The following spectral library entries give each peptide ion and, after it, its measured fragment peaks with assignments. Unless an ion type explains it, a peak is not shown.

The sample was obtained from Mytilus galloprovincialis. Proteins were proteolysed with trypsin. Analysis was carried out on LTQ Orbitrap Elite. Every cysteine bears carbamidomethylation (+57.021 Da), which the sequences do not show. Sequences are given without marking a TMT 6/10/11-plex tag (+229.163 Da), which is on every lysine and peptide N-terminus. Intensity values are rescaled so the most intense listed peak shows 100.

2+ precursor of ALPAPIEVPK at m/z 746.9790
```
169.098(6) "internal PA"
183.150(9) "internal LP-CO"
211.144(7) "internal LP"
230.170(81) "whole tag"
273.213(23) "a1"
301.207(61) "b1"
340.187(17) "internal PIE"
376.276(19) "y1"
386.296(22) "a2"
414.291(61) "b2"
439.254(6) "internal PIEV"
473.328(100) "y2"
508.277(11) "internal PAPIE"
554.388(12) "y3-H2O"
572.396(20) "y3"
582.381(25) "b4"
683.426(7) "y4-H2O"
701.439(10) "y4"
893.558(5) "y6-H2O"
911.572(28) "y6"
921.560(17) "b7"
982.610(6) "y7"
1079.661(12) "y8"
```
Match confidence: firm, 99%

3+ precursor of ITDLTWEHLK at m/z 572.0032
```
102.055(5) "immonium E"
110.071(74) "immonium H"
159.092(92) "immonium W"
230.170(35) "whole tag"
249.099(5) "internal EH-H2O"
267.109(7) "internal EH"
315.260(5) "a1"
343.255(14) "b1"
376.276(67) "y1"
444.302(5) "b2"
489.360(91) "y2"
559.329(100) "b3"
626.419(39) "y3"
672.414(55) "b4"
737.452(10) "y4-H2O"
745.468(14) "a5"
755.459(43) "y4"
773.462(72) "b5"
941.538(10) "y5"
1088.582(27) "b7"
```
Match confidence: firm, 99%